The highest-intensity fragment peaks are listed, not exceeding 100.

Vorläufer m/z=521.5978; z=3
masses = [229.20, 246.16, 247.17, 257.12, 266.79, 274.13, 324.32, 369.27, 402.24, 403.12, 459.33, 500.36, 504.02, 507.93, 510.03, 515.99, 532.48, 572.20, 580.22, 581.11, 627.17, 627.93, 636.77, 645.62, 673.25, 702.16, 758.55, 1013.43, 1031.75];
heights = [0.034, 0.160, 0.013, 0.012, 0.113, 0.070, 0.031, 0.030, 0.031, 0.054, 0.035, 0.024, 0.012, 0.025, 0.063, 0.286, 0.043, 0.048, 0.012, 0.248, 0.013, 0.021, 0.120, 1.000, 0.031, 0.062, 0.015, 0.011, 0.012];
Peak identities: y2 +K[TMT6plex]R (532.48), y5^2 +GVD (402.24), y8^2 +ENN (581.11), y9^2 +E (645.62), y10^2 +L (702.16), b2 +C[Carbamidomethyl]L (274.13), b3 +E (403.12), a2 (246.16), y2^2 or b4^2 (266.79), y9-18^2 or y9-17^2 (636.77)
Proposed peptides:
1. C[Carbamidomethyl]LEENNGVDK[TMT6plex]R (prob. 65%)
2. C[Carbamidomethyl]IEENNGVDK[TMT6plex]R (prob. 30%)
The sequence fits with Ile and with Leu.
Measured neutral mass: 1561.772 Da

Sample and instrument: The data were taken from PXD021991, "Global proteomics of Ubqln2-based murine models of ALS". Species in the dataset: Homo sapiens and Mus musculus. Sample conditions: material: hippocampus; tmt channels: Ubqln2 knockout and wild type littermates mixed; method: TMT10-plex SPS-MS3, Orbitrap Fusion; fraction: 4. The peptides come from proteins digested with trypsin. Fragmentation | CID. Low-resolution MS/MS; allow 0.5 m/z on fragment masses.